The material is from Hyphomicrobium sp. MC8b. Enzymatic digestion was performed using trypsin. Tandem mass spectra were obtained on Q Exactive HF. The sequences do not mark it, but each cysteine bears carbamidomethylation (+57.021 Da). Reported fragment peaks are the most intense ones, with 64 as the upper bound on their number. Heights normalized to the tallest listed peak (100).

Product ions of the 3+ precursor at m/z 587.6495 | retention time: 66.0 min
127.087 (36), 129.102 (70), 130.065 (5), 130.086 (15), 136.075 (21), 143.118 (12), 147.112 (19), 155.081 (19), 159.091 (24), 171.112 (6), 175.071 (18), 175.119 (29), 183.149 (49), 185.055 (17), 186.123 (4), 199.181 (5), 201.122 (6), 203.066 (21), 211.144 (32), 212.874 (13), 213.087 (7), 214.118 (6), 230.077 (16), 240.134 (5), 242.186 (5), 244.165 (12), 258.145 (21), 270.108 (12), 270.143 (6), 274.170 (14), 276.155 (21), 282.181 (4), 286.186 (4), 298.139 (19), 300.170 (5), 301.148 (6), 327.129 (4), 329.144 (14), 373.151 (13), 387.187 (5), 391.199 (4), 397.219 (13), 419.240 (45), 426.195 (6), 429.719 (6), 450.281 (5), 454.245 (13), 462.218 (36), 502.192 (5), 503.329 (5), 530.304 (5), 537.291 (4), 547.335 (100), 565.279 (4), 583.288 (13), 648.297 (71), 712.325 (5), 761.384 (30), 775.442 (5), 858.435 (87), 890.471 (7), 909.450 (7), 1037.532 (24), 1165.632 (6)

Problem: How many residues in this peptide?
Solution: It contains 16 residues.

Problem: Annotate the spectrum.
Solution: {"147.112": "y1", "450.281": "y3", "547.335": "y4", "274.170": "y4^2", "775.442": "y6", "890.471": "y7", "1037.532": "y8", "1165.632": "y9", "155.081": "b2", "270.108": "b3", "327.129": "b4", "129.102": "y1-H2O", "130.086": "y1-NH3", "286.186": "y2-NH3", "530.304": "y4-NH3", "127.087": "a2", "214.118": "GGV internal", "230.077": "DGG internal", "329.144": "DGGV internal", "391.199": "KFD internal", "426.195": "PDGGV internal"}

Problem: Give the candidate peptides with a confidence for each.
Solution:
#1 GPDGGVIKFDIDPFRK (confidence 99%)

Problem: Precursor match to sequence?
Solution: The calculated m/z comes out at 587.6492, for an error of +0.5 ppm.

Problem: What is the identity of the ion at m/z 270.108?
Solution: It is b3 at m/z 270.108: the first 3 residues (GPD), charge 1+.

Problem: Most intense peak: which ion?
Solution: The peak at m/z 547.335 belongs to y4, i.e. the last 4 residues (PFRK), charge 1+.

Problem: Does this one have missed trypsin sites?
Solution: 2, namely after K8 and R15.